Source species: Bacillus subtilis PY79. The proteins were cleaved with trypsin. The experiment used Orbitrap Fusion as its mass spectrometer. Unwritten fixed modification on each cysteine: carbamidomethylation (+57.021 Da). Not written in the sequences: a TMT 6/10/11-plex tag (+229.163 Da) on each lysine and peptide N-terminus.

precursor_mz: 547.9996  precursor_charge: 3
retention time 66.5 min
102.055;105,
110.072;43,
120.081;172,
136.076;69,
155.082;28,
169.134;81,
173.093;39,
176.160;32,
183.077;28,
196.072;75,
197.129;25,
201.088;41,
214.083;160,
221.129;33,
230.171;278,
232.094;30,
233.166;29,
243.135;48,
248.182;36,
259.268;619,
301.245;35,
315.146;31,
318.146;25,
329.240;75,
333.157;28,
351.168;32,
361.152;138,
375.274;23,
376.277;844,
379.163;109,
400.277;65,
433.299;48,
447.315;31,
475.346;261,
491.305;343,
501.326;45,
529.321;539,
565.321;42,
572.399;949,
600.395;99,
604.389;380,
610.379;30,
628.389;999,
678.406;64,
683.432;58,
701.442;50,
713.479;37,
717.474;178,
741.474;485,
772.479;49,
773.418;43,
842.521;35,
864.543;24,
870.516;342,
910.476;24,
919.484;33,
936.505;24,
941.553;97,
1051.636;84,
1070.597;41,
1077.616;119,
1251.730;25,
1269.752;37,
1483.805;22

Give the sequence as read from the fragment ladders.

At charge 3+, a precursor m/z of 547.9996 gives a neutral mass of 1640.977 Da.

Beginning at water plus a proton (19.018), read the y ions from the C-terminus:
y1 376.277: +357.259 = K(+229.16)
y2 475.346: +99.069 = V
y3 572.399: +97.053 = P
y4 701.442: +129.043 = E
y5 772.479: +71.037 = A
Going from the last y ion to the whole peptide (MH+): 869.51 = a gap, not read here

From the N-terminus, the b series, with one proton (1.007) as its origin:
b1 329.240: +328.233 = V with the terminal +229.16
b2 400.277: +71.037 = A
b3 529.321: +129.044 = E
b4 628.389: +99.068 = V
b5 741.474: +113.085 = L/I
b6 870.516: +129.042 = E
b7 941.553: +71.037 = A
b8 1070.597: +129.044 = E
MH+ less water exceeds the last b ion by 553.38, corresponding to a gap, not read here

Match = VAEVIEAEPVK, mass (calc.) = 1640.975 Da. The ladders do not distinguish L from I.

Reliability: very high, 99%
Interpreted peaks:
102.06  immonium E
169.13  internal PV-28
173.09  internal AE-28
183.08  internal AE-18
197.13  internal PV
201.09  internal AE
230.17  whole tag
243.14  internal IE
301.25  a1
329.24  b1
376.28  y1
400.28  b2
475.35  y2
501.33  a3
529.32  b3
572.40  y3
600.40  a4
610.38  b4-18
628.39  b4
683.43  y4-18
701.44  y4
713.48  a5
741.47  b5
772.48  y5
842.52  a6
870.52  b6
941.55  b7
1070.60  b8